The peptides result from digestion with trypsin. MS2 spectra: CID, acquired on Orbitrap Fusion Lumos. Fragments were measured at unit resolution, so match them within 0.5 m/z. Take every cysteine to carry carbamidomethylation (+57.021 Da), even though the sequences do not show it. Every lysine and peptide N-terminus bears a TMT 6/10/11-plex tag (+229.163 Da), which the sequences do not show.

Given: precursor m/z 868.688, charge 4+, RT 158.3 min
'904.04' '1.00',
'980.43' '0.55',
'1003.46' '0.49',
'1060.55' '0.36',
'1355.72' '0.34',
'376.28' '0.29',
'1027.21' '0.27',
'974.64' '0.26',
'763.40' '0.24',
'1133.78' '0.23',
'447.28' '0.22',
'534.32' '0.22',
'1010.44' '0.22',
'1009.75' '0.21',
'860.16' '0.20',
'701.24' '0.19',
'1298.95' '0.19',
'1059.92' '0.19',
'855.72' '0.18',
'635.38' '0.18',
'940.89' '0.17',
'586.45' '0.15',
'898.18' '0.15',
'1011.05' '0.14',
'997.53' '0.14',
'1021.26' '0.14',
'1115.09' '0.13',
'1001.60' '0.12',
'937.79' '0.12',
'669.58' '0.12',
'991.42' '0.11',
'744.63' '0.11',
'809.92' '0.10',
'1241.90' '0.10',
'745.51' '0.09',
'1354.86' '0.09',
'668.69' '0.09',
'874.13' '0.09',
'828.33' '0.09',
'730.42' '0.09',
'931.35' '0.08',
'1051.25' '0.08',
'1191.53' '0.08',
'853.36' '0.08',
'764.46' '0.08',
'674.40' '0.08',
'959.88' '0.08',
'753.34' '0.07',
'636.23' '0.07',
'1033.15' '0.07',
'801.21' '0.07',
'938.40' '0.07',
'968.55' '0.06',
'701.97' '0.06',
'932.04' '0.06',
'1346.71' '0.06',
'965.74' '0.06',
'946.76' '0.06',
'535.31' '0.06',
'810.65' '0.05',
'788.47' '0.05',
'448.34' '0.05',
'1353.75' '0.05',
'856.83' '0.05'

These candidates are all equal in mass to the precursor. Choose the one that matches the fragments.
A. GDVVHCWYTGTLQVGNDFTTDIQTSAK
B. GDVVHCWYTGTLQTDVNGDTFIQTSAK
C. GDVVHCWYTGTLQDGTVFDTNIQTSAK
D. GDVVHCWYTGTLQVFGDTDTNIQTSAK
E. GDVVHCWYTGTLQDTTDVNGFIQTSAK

Option C. Ion types: b and y; matched: 12 for A, 12 for B, 20 for C, 15 for D and 13 for E.

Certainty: 0.99
Annotation: [(376.28, "y(1)"), (447.28, "y(2)"), (448.34, "y(2) 13C"), (534.32, "y(3)"), (535.31, "y(3) 13C"), (635.38, "y(4)"), (636.23, "y(4) 13C"), (674.40, "b(9)++"), (753.34, "b(11)++"), (763.40, "y(5)"), (764.46, "y(5) 13C"), (809.92, "b(12)++"), (874.13, "b(13)++"), (931.35, "b(14)++"), (959.88, "b(15)++"), (991.42, "y(24)+++"), (1001.60, "b(16)-H2O++"), (1010.44, "b(16)++"), (1059.92, "b(17)++"), (1133.78, "b(18)++"), (1191.53, "b(19)++"), (1241.90, "b(20)++"), (1298.95, "b(21)++"), (1353.75, "y(10)")]